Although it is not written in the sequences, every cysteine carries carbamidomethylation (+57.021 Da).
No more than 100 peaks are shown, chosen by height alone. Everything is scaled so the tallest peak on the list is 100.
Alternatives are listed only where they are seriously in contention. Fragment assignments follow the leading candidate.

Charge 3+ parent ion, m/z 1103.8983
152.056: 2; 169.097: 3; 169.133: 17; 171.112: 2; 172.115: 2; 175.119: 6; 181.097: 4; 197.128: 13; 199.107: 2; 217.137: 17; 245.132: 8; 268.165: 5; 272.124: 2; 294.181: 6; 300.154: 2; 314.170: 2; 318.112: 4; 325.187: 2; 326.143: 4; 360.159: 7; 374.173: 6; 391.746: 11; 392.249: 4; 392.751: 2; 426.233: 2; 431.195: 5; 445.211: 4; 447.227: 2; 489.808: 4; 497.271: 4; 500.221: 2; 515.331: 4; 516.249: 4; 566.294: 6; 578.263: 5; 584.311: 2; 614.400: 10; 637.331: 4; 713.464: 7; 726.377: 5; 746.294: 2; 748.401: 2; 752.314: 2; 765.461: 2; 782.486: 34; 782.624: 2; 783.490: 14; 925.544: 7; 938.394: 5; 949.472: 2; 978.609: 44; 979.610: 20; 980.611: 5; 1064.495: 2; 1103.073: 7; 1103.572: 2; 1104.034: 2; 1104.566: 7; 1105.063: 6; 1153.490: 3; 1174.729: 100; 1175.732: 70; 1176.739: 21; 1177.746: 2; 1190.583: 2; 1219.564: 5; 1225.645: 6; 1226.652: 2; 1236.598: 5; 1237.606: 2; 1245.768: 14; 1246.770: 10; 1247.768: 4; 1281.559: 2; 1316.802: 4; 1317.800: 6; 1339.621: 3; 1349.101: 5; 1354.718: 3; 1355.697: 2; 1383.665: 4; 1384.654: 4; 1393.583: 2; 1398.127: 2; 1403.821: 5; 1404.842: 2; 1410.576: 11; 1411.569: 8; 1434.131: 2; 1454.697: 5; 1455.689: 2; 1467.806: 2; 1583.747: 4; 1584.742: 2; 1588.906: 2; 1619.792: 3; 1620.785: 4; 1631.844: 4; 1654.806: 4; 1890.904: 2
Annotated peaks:
y1 +R: 175.12
y4 +LNL: 515.33
y7 +PGI: 782.49
y7^2: 391.75
y9 +PV: 978.61
y9^2: 489.81
y11 +PV: 1174.73
y12 +A: 1245.77
y13 +A: 1316.80
y14 +S: 1403.82
y17 +GGA: 1588.91
b2 +IM: 245.13
b3 +D: 360.16
b4 +A: 431.20
b5 +F: 578.26
b9: 938.39
b11 +SQ: 1153.49
b13 +QE: 1410.58
y7-NH3: 765.46
a2: 217.14
int(AP): 169.10
int(PV-CO): 169.13
int(LG): 171.11
int(PT-H2O): 181.10
int(PV): 197.13
int(PT): 199.11
int(APV): 268.17
int(PVP): 294.18
int(MDA): 318.11
int(PTLGG): 426.23
int(PTLGGA): 497.27
y7^2 isotope: 392.25
y7^2 2nd isotope: 392.75
y7 isotope: 783.49
y9 isotope: 979.61
y9 2nd isotope: 980.61
y11 isotope: 1175.73
y11 2nd isotope: 1176.74
y11 3rd isotope: 1177.75
y12 isotope: 1246.77
y12 2nd isotope: 1247.77
y13 isotope: 1317.80
b13 isotope: 1411.57
Likeliest peptide: IMDAFSSGESQQEPTLGGASAAPVPVPGILNLR
Certainty: 0.99
Theoretical neutral mass: 3308.6711 Da
Precursor mass error: +0.6 ppm
Share of listed intensity explained: 73%
Bonds covered: 16 of 32
Observed mass: 3308.673 Da
Order not shown by the fragments: I1-M2, S6-E9, S10-Q11, Q12-E13, P14-L16, G17-A19, P23-V24, P25-V26, P27-I29, L30-L32
Probable second peptide in the scan: MIEAAVEEDDDAMMEYLEGNEPDVPTLRK, 3+, precursor 1104.17. Ions: b3 374.17, b4 445.21, b5 516.25, y5 614.40, y6 713.46, y8 925.54, y11 1225.65

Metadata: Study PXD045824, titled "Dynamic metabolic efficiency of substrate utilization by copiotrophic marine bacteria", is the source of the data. Species in the dataset: Alteromonas macleodii and Ruegeria pomeroyi DSS-3. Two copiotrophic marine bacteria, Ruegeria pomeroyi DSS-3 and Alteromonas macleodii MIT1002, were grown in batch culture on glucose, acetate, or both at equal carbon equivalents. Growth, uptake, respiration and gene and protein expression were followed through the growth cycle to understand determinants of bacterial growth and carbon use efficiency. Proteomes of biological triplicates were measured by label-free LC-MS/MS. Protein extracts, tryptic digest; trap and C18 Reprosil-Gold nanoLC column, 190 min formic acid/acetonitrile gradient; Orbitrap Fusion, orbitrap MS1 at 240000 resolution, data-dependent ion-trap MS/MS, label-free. Conditions of this sample: strain: DSS-3; material: cells; medium: glucose + acetate. Digestion of the proteins employed trypsin. For these measurements the instrument was Orbitrap Fusion.